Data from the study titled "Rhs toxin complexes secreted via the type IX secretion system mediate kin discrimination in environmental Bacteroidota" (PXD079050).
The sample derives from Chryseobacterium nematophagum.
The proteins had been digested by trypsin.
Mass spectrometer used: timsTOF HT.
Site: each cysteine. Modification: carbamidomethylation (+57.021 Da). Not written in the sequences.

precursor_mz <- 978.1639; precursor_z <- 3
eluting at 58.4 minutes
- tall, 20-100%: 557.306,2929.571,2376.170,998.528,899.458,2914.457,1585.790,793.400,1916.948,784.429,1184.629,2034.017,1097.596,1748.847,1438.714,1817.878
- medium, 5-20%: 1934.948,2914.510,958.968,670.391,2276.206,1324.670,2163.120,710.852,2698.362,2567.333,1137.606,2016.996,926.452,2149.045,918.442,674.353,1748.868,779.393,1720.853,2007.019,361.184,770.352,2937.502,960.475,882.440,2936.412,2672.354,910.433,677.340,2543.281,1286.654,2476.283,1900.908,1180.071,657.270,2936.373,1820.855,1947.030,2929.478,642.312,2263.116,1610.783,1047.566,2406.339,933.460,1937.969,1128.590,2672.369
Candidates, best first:
#1 AYMYQIRPTISNFYSVVDNLPVGER: high, 99%
PTMs: none | Elemental formula: C133H202N34O39S | Calculated monoisotopic mass: 2931.4589 Da | Precursor mass error: +3.7 ppm | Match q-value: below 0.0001 | Source protein: Uncharacterized protein (D1632_12555, A0A3M7L8V1) | Residues: 170-194 | Taxon: Chryseobacterium nematophagum | Residues whose order the peaks leave open: A1-Y2, Y4-Q5, P8-S11, P21-V22, G23-R25
What each peak is:
- 361.184: y3 +GER
- 557.306: y5 +PV
- 670.391: y6 +L
- 784.429: y7 +N
- 899.458: y8 +D
- 998.528: y9 +V
- 1097.596: y10 +V
- 1184.629: y11 +S
- 674.353: y12^2+ +Y
- 2007.019: y18
- 2163.120: y19 +R
- 2276.206: y20 +I
- 2567.333: y22 +YQ
- 2698.362: y23 +M
- 657.270: b5
- 770.352: b6 +I
- 926.452: b7 +R
- 1324.670: b11
- 1438.714: b12 +N
- 1585.790: b13 +F
- 793.400: b13^2+
- 1748.847: b14 +Y
- 918.442: b15^2+ +S
- 1934.948: b16 +V
- 2034.017: b17 +V
- 2149.045: b18 +D
- 2376.170: b20 +NL
- 1286.654: b22^2+ +PV
- 882.440: y8-NH3
- 710.852: b12-H2O^2+
- 1817.878: b15-H2O
- 1916.948: b16-H2O
- 958.968: b16-H2O^2+
- 2016.996: b17-NH3
- 1180.071: b20-NH3^2+
- 1720.853: a14